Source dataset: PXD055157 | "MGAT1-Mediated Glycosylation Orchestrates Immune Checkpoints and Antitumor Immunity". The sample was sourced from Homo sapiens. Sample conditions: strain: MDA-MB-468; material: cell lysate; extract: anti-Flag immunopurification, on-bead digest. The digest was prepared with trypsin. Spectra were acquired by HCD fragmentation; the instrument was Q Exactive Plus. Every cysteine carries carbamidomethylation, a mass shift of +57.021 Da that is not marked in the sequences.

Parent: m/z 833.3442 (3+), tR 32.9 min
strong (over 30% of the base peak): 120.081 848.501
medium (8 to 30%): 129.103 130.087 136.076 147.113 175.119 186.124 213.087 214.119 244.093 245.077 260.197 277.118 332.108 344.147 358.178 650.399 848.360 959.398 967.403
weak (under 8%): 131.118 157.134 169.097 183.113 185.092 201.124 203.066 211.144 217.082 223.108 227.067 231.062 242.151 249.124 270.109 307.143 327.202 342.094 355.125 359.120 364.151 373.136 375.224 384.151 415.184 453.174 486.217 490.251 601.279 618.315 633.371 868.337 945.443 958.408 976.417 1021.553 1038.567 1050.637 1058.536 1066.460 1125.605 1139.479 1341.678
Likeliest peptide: (pyro)-QVFESDEAPDGNSYQDDQDDLK
ID confidence: strong, 90%
Theoretical neutral mass: 2497.0041 Da | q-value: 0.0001 | Protein: Dedicator of cytokinesis protein 7 (DOCK7, Q96N67) | Residues: 156-177 | Species: Homo sapiens
Explained peaks: 120.08: imm(F), 129.10: y1-H2O, 130.09: y1-NH3, 136.08: imm(Y), 147.11: y1, 183.11: a2, 260.20: y2, 270.11: PDG internal, 332.11: ESD internal, 344.15: DDL internal, 358.18: b3, 359.12: QDD internal, 364.15: FES internal, 375.22: y3, 384.15: PDGN internal, 490.25: y4, 601.28: y5-NH3, 618.32: y5, 848.36: y7, 958.41: y8-H2O, 959.40: y8-NH3, 976.42: y8, 1139.48: y9